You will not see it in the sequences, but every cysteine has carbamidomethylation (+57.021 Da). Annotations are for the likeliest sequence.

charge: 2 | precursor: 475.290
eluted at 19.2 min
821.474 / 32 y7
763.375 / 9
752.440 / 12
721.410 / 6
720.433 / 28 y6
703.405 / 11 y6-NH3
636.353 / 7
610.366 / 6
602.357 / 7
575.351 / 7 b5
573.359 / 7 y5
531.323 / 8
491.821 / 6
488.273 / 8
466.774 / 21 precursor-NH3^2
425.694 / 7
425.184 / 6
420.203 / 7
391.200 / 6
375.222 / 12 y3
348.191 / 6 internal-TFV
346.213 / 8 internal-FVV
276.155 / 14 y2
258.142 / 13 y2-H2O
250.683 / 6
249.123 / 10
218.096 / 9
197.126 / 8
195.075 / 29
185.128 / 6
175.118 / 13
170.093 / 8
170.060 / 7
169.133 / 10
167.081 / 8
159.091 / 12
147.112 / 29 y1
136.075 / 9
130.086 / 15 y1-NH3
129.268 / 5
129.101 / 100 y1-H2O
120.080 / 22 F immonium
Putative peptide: KTFVVVEK (high, 99%)
Calculated mass: 948.5644 Da
Explained intensity: 58%
Bond coverage: 6 of 7
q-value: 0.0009
Protein: Protein transport protein Sec24C (sec-24.1, Q19371)
Protein positions: 1080-1087
Species: Caenorhabditis elegans
Stretches of unproven order: none

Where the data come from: Organism(s): Caenorhabditis elegans. Conditions of this sample: material: embryos; treatment: heat stress (26 °C); extract: GFP-Trap immunoprecipitation. Proteins were subjected to digestion with trypsin. Tandem mass spectra were obtained on Orbitrap Exploris 480 by means of HCD fragmentation.